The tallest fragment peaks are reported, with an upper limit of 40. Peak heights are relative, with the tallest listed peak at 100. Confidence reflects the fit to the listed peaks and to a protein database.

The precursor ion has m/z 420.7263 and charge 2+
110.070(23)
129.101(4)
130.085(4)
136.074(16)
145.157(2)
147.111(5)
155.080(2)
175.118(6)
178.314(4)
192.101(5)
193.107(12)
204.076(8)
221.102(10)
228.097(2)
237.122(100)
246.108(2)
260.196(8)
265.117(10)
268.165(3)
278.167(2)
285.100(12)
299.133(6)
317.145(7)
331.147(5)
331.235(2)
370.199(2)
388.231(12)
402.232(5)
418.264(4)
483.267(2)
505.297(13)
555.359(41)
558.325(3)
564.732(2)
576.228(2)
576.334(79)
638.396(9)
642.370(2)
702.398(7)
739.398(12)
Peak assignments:
147.111 → y1
260.196 → y2
331.235 → y3
418.264 → y4
505.297 → y5
576.334 → y6
739.398 → y7
370.199 → y7^2
265.117 → b2
129.101 → y1-18
130.085 → y1-17
558.325 → y6-18
237.122 → a2
228.097 → internal-ASS-18
246.108 → internal-ASS
317.145 → internal-ASSA
136.074 → imm Y
Rank 1: TYASSALK - 0.99
PTMs: none | Elemental formula: C37H61N9O13 | Theoretical neutral mass: 839.4389 Da | Cleavages seen: 7 of 7 | Order taken from the database: none

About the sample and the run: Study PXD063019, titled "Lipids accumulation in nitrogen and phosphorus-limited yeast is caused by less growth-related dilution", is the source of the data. Species listed for the study: Yarrowia lipolytica and Rhodotorula toruloides. Recorded for this sample: strain: IFO0880; material: cells; method: label-free data-dependent acquisition, Orbitrap Fusion Lumos. Enzyme used for proteolysis: trypsin. MS/MS fragmentation: HCD.